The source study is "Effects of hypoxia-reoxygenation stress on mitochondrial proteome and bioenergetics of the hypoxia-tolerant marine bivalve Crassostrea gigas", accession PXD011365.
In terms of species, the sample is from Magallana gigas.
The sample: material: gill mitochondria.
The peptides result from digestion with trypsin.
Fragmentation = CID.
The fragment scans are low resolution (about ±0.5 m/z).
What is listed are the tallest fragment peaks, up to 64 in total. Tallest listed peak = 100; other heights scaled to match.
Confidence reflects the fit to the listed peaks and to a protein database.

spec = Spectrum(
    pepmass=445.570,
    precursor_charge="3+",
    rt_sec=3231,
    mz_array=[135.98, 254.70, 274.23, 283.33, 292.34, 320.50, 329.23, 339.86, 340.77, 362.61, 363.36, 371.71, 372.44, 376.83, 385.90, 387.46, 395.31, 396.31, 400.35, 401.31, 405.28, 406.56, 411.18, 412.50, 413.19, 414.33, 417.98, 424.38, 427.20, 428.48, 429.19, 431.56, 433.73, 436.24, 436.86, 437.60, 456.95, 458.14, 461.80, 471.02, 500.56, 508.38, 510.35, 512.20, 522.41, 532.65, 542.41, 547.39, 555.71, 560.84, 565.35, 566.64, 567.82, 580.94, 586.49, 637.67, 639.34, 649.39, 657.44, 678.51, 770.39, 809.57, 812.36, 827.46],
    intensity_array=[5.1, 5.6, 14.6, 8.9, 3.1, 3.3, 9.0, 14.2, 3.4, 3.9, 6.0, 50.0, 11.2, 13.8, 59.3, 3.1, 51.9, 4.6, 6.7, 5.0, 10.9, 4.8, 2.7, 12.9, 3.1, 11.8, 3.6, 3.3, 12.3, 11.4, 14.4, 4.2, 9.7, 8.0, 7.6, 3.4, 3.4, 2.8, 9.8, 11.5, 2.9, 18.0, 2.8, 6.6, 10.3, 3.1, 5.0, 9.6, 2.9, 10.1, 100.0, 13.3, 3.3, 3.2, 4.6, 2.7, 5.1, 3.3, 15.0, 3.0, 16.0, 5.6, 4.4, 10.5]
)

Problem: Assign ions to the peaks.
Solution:
395.31: y3 +TFK
508.38: y4 +L
254.70: y4 2+
565.35: y5 +G
283.33: y5 2+
678.51: y6 +L
339.86: y6 2+
522.41: y9 2+ +YSD
292.34: b2 +YK
542.41: b4 +YS
657.44: b5 +D
329.23: b5 2+
770.39: b6 +L
385.90: b6 2+
827.46: b7 +G
414.33: b7 2+
471.02: b8 2+ +L
547.39: y5-H2O
639.34: b5-H2O
376.83: b6-H2O 2+
405.28: b7-H2O 2+
461.80: b8-H2O 2+
427.20: a3
274.23: b2-H2O or y5-H2O 2+
396.31: y3 M+1

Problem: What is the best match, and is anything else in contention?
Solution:
* YKYSDLGLTFK (secure)